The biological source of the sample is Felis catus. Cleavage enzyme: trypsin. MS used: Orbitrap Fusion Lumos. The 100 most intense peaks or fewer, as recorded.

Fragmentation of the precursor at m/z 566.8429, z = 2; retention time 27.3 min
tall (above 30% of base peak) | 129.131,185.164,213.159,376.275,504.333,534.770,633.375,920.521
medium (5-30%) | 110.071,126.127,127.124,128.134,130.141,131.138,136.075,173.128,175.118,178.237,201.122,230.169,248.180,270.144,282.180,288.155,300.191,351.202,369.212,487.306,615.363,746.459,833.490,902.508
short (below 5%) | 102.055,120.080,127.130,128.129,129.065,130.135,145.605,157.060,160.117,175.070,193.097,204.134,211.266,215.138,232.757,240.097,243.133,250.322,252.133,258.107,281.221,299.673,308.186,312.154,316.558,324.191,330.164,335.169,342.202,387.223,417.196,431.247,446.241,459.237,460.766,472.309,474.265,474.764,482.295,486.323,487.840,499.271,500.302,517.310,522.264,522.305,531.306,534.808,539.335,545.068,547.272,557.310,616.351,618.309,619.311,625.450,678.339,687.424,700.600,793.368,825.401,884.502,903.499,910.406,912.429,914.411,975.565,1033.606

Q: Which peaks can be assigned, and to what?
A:
| m/z | ion |
|---|---|
| 376.275 | y1 |
| 504.333 | y2 |
| 633.375 | y3 |
| 746.459 | y4 |
| 833.490 | y5 |
| 920.521 | y6 |
| 460.766 | y6++ |
| 1033.606 | y7 |
| 517.310 | y7++ |
| 213.159 | b2 |
| 300.191 | b3 |
| 387.223 | b4 |
| 500.302 | b5 |
| 486.323 | y2-H2O |
| 487.306 | y2-NH3 |
| 615.363 | y3-H2O |
| 616.351 | y3-NH3 |
| 902.508 | y6-H2O |
| 903.499 | y6-NH3 |
| 282.180 | b3-H2O |
| 369.212 | b4-H2O |
| 482.295 | b5-H2O |
| 185.164 | a2 |
| 472.309 | a5 |
| 157.060 | SS-H2O internal |
| 173.128 | IS-CO internal |
| 175.070 | SS internal |
| 201.122 | IS internal |
| 215.138 | IE-CO internal |
| 240.097 | EQ-H2O internal |
| 243.133 | IE internal |
| 258.107 | EQ internal |
| 270.144 | ISS-H2O internal |
| 288.155 | ISS internal |
| 312.154 | SIE-H2O internal |
| 330.164 | SIE internal |
| 417.196 | SSIE internal |
| 102.055 | Imm-E |
| 230.169 | cleaved tag |
| 126.127 | reporter ion |
| 127.124 | reporter ion |
| 127.130 | reporter ion |
| 128.129 | reporter ion |
| 128.134 | reporter ion |
| 129.131 | reporter ion |
| 130.135 | reporter ion |
| 130.141 | reporter ion |
| 131.138 | reporter ion |

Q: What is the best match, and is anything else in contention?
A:
* VISSIEQK(+229.16), probability 98%

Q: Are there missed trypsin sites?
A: Zero missed sites.

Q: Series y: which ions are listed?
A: y1, y2, y3, y4, y5, y6 and y7.